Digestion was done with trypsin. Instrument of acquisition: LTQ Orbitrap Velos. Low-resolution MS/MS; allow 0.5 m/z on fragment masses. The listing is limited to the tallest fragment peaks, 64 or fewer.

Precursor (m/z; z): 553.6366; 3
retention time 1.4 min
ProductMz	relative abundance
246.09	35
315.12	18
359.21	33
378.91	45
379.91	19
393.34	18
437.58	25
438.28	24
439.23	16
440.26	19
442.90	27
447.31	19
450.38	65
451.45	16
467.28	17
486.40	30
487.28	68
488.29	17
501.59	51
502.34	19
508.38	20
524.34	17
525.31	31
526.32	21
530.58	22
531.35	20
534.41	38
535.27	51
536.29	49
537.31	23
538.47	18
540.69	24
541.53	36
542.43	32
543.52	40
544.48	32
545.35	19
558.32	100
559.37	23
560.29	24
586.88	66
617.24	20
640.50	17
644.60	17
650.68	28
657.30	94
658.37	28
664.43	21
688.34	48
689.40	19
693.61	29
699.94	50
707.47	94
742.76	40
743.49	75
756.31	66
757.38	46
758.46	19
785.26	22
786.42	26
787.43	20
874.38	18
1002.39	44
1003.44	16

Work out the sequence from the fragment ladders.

Precursor m/z = 553.6366, charge = 3+, neutral mass = 1657.888 Da.

With water plus a proton (19.018) as the starting point, the y ladder from the C-terminus reads:
y2 246.09: +227.07 = perhaps A + R, or K/Q + V, or L/I + N (order unknown)
y3 359.21: +113.12 = L/I
y4 487.28: +128.07 = K/Q
y5 558.32: +71.04 = A
y6 657.30: +98.98 = V
Spacing between the final y ion and MH+: 1001.60 = a stretch that the mass alone does not identify

In the b series, reading runs from the N-terminus and begins at a proton (1.007):
b ion 447.31: +446.30 = a stretch that the mass alone does not identify
b ion 560.29: +112.98 = L/I
b ion 617.24: +56.95 = G
b ion 688.34: +71.10 = A
b ion 874.38: +186.04 = W
b ion 1002.39: +128.01 = K/Q

Reading, N- to C-terminus: [446.30]LGAW(K/Q)VA(K/Q)L[227.07] (unresolved stretches are given as masses). L = Leu or Ile.

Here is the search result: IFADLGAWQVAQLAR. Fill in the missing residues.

IFAD weighs 446.217, for the gap of 446.30.
AR weighs 227.138, for the gap of 227.07.
Its calculated mass is 1657.894 Da, and the precursor gives 1657.888.

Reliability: near certain, 99%
Peak labels:
m/z 246.09: y2
m/z 359.21: y3
m/z 393.34: y7^2+
m/z 447.31: b4
m/z 486.40: y8^2+
m/z 487.28: y4
m/z 488.29: y4 isotope
m/z 501.59: b9^2+
m/z 558.32: y5
m/z 559.37: y5 isotope
m/z 560.29: b5
m/z 586.88: b11^2+
m/z 617.24: b6
m/z 657.30: y6
m/z 658.37: y6 isotope
m/z 664.43: y12^2+
m/z 688.34: b7
m/z 689.40: b7 isotope
m/z 699.94: y13^2+
m/z 707.47: b13^2+
m/z 742.76: b14^2+
m/z 874.38: b8
m/z 1002.39: b9
m/z 1003.44: b9 isotope